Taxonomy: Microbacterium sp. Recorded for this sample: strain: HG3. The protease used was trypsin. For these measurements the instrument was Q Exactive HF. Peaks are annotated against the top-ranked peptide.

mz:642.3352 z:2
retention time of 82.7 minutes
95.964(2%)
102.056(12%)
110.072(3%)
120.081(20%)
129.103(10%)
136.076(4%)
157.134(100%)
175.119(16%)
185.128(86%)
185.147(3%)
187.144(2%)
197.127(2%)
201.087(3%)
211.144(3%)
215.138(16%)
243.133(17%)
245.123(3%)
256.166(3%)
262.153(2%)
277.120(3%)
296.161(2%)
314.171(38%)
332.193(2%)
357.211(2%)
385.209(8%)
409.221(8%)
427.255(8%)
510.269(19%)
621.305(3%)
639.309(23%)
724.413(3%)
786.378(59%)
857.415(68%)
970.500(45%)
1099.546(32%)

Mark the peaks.
157.134 a2
185.128 b2
857.415 y7
786.378 y6
970.500 y8
314.171 b3
1099.546 y9
639.309 y5
120.081 imm F
510.269 y4
243.133 internal LE
175.119 y1
215.138 internal LE-CO
102.056 imm E
409.221 y3
427.255 b4
277.120 internal FE
245.123 y2-NH3
621.305 y5-H2O
296.161 b3-H2O
262.153 y2

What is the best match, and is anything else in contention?
  ALELAFETFSR (confidence 0.99)

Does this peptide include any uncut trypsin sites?
Missed cleavages: none.

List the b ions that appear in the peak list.
b2, b3 and b4.